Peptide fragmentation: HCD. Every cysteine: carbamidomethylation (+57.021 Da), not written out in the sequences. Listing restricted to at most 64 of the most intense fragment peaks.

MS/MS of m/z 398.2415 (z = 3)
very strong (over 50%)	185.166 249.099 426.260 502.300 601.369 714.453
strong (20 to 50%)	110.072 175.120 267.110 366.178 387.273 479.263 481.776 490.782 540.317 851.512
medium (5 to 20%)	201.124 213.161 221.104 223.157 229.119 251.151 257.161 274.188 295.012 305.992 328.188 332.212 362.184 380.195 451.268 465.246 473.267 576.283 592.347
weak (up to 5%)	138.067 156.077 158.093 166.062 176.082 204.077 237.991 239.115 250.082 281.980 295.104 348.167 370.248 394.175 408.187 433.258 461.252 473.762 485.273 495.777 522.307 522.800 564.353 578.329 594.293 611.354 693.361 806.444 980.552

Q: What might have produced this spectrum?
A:
1. LVEHLVDIVR	firm, 99%

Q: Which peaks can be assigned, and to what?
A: {"y(1)": 175.12, "y(2)": 274.19, "y(3)": 387.27, "y(4)": 502.30, "y(5)": 601.37, "y(6)": 714.45, "y(7)": 851.51, "y(7)^2": 426.26, "y(8)": 980.55, "y(8)^2": 490.78, "y(9)^2": 540.32, "b(2)": 213.16, "b(4)": 479.26, "b(5)": 592.35, "b(7)": 806.44, "y(1)-NH3": 158.09, "y(2)-NH3": 257.16, "y(3)-NH3": 370.25, "y(4)-NH3": 485.27, "y(8)-H2O^2": 481.78, "b(4)-H2O": 461.25, "a(2)": 185.17, "a(4)": 451.27, "a(5)": 564.35, "internal VE-CO": 201.12, "internal HL-CO": 223.16, "internal VE": 229.12, "internal EH-CO": 239.12, "internal EH-H2O": 249.10, "internal HL": 251.15, "internal EH": 267.11, "internal LVD": 328.19, "internal VEH-H2O": 348.17, "internal EHL-H2O": 362.18, "internal VEH": 366.18, "internal EHL": 380.20, "internal HLVD": 465.25, "imm H": 110.07}

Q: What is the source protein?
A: E3 ubiquitin-protein ligase RNF135 (RNF135, Q8IUD6), residues 141 to 150.

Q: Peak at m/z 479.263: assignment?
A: m/z 479.263 is due to b(4), that is, the first 4 residues (LVEH), charge 1+.